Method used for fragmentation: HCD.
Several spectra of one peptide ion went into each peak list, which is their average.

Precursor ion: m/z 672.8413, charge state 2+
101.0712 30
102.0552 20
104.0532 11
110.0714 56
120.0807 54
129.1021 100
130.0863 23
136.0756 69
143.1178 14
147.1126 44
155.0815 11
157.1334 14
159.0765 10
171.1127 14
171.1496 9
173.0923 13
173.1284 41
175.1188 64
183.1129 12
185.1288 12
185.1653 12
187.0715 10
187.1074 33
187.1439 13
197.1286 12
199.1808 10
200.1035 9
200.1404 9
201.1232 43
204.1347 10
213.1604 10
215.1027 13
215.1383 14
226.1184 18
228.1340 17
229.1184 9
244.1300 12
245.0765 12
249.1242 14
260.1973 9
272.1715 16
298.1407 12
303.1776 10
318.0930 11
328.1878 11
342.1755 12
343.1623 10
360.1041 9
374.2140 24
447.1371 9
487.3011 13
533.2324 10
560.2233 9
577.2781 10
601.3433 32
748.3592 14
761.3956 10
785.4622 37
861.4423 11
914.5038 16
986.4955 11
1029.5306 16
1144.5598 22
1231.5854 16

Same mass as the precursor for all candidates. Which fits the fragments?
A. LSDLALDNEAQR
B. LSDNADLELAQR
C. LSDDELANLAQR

C = LSDDELANLAQR.

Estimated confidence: confident, 99%
Peak assignments: y1+ 175.1188, y2+ 303.1776, y3+ 374.2140, y4+ 487.3011, y5+ 601.3433, y7+ 785.4622, y8+ 914.5038, y9+ 1029.5306, y10+ 1144.5598, y11+ 1231.5854, b2+ 201.1232, b5+ 560.2233, b2-H2O+ 183.1129, b3-H2O+ 298.1407, a2+ 173.1284, internal-SDD 318.0930, internal-DDE 360.1041, internal-SDDE 447.1371, immonium Q 101.0712, immonium E 102.0552